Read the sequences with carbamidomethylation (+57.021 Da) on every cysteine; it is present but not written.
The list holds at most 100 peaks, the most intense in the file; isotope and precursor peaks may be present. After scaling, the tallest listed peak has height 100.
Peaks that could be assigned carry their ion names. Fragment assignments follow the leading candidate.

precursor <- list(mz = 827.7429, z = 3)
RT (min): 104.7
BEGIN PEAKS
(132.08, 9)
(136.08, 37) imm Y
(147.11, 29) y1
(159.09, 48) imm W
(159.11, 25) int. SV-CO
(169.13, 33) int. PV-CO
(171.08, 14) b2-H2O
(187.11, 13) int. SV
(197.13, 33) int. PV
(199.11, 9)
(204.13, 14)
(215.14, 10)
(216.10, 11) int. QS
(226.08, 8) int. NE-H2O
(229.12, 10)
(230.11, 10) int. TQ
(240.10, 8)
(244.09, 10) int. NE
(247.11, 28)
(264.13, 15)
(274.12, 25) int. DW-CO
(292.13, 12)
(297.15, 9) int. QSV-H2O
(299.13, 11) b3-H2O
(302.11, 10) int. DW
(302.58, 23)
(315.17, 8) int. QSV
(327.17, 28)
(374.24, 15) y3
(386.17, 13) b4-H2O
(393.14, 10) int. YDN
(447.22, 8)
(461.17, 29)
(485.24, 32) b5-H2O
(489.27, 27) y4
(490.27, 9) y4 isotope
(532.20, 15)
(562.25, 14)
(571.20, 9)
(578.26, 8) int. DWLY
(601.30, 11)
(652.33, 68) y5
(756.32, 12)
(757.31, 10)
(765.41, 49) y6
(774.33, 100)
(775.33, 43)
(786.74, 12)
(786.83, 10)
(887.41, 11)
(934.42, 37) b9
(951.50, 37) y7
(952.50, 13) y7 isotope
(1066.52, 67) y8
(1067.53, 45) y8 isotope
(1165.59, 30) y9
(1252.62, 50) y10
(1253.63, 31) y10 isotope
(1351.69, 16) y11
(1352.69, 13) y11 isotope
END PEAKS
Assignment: STQSVSTNEPVVSVDWLYDNLK
Assignment confidence: almost certain
PTMs: none; Calculated monoisotopic mass: 2480.2071 Da; Mass error: -0.1 ppm; Bond coverage: 11 of 21; Measured neutral mass: 2480.207 Da; Stretches of unproven order: S1-E9, P10-V11, N20-L21

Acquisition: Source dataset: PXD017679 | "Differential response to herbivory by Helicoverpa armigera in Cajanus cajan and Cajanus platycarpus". Taxon: Cajanus cajan. Sample conditions: material: leaf. enzyme=trypsin. MS/MS acquired on Q Exactive HF.